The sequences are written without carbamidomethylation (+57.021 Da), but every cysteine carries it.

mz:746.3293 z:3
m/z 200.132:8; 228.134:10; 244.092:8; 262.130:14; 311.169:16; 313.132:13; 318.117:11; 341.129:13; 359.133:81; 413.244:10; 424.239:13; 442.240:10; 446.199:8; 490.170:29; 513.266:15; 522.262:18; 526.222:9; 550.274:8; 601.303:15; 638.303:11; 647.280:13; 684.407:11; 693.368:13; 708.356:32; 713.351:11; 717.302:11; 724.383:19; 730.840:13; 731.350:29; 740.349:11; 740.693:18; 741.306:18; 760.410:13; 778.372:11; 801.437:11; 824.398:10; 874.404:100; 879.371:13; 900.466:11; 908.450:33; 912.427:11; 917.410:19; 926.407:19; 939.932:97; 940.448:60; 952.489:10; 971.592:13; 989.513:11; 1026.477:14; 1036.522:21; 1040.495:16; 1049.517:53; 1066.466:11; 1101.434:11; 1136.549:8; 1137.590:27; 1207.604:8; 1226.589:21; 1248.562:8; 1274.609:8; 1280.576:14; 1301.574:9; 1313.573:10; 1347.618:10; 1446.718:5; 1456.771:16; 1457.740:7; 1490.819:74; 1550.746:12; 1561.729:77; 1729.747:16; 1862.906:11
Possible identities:
1. DGWMWTGEHTQSIWGGFNK (confidence 0.99)
Mods: none
Chemical formula: C102H137N27O29S
Error: -6.1 ppm
Matched intensity: 44%
Bond coverage: 10 of 18
Peak identities:
341.129	b3-H2O
359.133	b3
490.170	b4
522.262	y5
708.356	y6
730.840	y13^2
874.404	y15^2
908.450	y8
939.932	y16^2
940.448	y16^2 M+1
1036.522	y9
1137.590	y10
1274.609	y11
1561.729	y14
1729.747	y15-H2O

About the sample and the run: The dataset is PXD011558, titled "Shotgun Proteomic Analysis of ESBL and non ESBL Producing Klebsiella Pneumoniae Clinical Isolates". The sample was prepared from Klebsiella pneumoniae subsp. pneumoniae KP5-1. Protein cleavage by trypsin. The experiment used TripleTOF 5600 as its mass spectrometer.